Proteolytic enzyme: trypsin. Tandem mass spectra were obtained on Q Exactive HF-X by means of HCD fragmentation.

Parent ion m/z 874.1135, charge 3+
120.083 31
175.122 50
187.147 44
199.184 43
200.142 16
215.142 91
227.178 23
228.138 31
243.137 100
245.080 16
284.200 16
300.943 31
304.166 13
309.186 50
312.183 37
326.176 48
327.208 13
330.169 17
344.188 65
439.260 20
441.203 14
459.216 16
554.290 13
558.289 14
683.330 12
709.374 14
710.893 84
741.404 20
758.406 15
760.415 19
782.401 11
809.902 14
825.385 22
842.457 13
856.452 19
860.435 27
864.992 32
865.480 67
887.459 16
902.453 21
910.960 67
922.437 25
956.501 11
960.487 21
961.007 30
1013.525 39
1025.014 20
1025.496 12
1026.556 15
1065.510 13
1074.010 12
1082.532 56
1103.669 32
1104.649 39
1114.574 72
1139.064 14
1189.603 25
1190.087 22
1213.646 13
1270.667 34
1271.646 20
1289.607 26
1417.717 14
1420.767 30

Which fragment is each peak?
175.122 is y1, 312.183 is y2, 741.404 is y6, 842.457 is y7, 956.501 is y8, 1013.525 is y9, 1114.574 is y10, 1213.646 is y11, 1270.667 is y12, 1417.717 is y13, 709.374 is y13²⁺, 809.902 is y15²⁺, 860.435 is y16²⁺, 910.960 is y17²⁺, 960.487 is y18²⁺, 1025.014 is y19²⁺, 1082.532 is y20²⁺, 1139.064 is y21²⁺, 1189.603 is y22²⁺, 243.137 is b2, 344.188 is b3, 902.453 is y17-NH3²⁺, 1074.010 is y20-NH3²⁺, 326.176 is b3-H2O, 439.260 is b4-H2O, 554.290 is b5-H2O, 683.330 is b6-H2O, 782.401 is b7-H2O, 215.142 is a2, 245.080 is int(DE), 330.169 is int(TID), 459.216 is int(ETID), 120.083 is imm F

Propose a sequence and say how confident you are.
LETIDEVTTSNFGVTGNTSTQIHR - near certain

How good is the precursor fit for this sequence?
By calculation the m/z is 874.0998, which means an error of +15.6 ppm.